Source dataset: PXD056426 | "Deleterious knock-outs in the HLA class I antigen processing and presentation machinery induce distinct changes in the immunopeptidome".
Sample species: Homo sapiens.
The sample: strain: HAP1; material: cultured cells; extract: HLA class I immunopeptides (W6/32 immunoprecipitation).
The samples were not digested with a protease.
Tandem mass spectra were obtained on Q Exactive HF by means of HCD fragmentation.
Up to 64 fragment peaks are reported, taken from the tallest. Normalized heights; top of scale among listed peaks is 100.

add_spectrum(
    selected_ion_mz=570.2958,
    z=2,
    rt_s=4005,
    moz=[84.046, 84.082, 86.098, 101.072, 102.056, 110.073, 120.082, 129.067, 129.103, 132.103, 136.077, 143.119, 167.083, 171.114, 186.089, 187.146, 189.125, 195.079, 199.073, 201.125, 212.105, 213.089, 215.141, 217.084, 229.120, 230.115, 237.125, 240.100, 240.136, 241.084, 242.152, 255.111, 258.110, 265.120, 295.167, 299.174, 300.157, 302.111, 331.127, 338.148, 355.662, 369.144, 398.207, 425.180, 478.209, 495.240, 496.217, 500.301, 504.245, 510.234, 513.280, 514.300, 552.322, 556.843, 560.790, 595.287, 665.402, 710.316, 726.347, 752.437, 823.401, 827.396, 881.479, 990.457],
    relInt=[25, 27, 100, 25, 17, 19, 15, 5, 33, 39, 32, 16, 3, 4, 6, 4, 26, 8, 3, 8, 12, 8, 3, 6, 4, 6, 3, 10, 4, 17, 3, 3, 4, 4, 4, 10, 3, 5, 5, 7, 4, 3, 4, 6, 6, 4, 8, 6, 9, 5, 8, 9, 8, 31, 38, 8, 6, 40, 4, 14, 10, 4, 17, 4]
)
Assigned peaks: 132.103 y1 +L, 189.125 y2 +G, 338.148 b3 +AEH, 425.180 b4 +S, 496.217 b5 +A, 595.287 b6 +V, 710.316 b7 +D, 355.662 b7^2+, 823.401 b8 +I, 171.114 y2-18, 299.174 y3-18, 300.157 y3-17, 478.209 b5-18, 84.046 Imm-E-18, 86.098 Imm-L/I, 101.072 Imm-Q, 102.056 Imm-E, 110.073 Imm-H
Peptide call: AEHSAVDIQGL
Reliability: 0.99
PTMs: none
Formula: C48H78N14O18
Calculated monoisotopic mass: 1138.5619 Da
Precursor mass error: +13.3 ppm
Share of listed intensity explained: 45%
Protein match: T-complex protein 11-like protein 2 (TCP11L2, Q8N4U5)
Location: 168-178
Taxon: Homo sapiens
Precursor neutral mass: 1138.577 Da
Order taken from the database: A1-H3